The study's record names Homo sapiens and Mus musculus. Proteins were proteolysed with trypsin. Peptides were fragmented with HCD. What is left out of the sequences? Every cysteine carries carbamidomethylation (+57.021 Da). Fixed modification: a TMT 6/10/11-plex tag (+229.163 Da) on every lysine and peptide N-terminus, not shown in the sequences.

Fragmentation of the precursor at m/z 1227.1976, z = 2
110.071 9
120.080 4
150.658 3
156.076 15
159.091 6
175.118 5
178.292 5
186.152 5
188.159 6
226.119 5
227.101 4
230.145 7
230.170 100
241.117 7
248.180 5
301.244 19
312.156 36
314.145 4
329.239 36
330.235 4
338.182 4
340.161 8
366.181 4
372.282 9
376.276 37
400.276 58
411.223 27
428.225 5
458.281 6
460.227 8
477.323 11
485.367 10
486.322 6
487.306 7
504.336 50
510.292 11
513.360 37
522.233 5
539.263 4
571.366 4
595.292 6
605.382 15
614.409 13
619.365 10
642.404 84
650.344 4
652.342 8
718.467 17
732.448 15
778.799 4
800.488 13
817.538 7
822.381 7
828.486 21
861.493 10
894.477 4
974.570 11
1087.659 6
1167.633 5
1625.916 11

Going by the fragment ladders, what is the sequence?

The neutral mass calculated from the precursor m/z 1227.1976 and charge 2+ is 2452.381 Da.

y series read C-terminus first; origin at water plus a proton (19.018):
y1 376.276: +357.258 = K(+229.16)
y2 504.336: +128.060 = Q
y3 619.365: +115.029 = D
y4 732.448: +113.083 = L/I
y5 861.493: +129.045 = E
y6 974.570: +113.077 = L/I
y7 1087.659: +113.089 = L/I
y? 1625.916: +538.257 = a stretch of undetermined residues
Subtracting the last y ion from MH+: 827.47 = a stretch of undetermined residues

b ions read from the N-terminal end; the starting point is a proton (1.007):
b1 329.239: +328.232 = V with the terminal +229.16
b2 400.276: +71.037 = A
b3 513.360: +113.084 = L/I
b4 642.404: +129.044 = E
b5 828.486: +186.082 = W
b? 1167.633: +339.147 = a stretch of undetermined residues

Given the precursor mass, the b ion at 1167.633 and the y ion at 1087.659 break bonds that are 199.10 apart: a gap, perhaps A + Q

These singly charged ions give only part of the sequence: VALEW[339.147 Da][199.10 Da]LLELDQK. Each L may be isoleucine.

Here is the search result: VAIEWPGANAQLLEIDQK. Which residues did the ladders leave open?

339.147 = PGAN (calculated 339.154)
199.10 = AQ (calculated 199.096)
The peptide's calculated mass is 2452.373 Da.

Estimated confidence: 0.99
Interpreted peaks: 376.276 y1; 504.336 y2; 619.365 y3; 732.448 y4; 861.493 y5; 974.570 y6; 1087.659 y7; 1625.916 y13; 329.239 b1; 400.276 b2; 513.360 b3; 642.404 b4; 828.486 b5; 1167.633 b9; 486.322 y2-18; 487.306 y2-17; 301.244 a1; 372.282 a2; 485.367 a3; 614.409 a4; 800.488 a5; 226.119 internal PGA; 314.145 internal NAQ; 340.161 internal PGAN; 159.091 W immonium; 230.170 intact tag